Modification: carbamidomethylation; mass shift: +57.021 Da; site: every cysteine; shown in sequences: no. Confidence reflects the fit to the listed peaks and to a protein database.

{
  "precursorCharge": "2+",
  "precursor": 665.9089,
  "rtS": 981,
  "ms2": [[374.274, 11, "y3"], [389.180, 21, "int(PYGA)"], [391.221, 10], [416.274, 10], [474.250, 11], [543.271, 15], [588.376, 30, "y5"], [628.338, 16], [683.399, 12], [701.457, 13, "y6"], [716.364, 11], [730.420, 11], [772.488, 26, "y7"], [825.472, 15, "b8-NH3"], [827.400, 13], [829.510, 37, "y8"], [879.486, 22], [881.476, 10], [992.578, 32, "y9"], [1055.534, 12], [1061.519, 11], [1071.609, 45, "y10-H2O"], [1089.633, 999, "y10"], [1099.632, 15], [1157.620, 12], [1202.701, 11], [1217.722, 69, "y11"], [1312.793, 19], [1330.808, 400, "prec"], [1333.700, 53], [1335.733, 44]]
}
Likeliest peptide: LKPYGALVDKVK (secure)
Elemental formula: C63H107N15O16 | Calculated monoisotopic mass: 1329.8020 Da | Precursor mass error: +0.9 ppm | Bond coverage: 8 of 11 | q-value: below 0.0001 | Protein match: Collagen alpha-1(VI) chain (COL6A1, P12109) | Protein's organism: Homo sapiens | Precursor neutral mass: 1329.803 Da | Order taken from the database: V8-D9, K10-K12

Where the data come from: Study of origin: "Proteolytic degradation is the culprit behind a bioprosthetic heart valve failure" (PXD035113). In terms of species, the sample is from Homo sapiens. Cleaved with trypsin. Instrument of acquisition: maXis.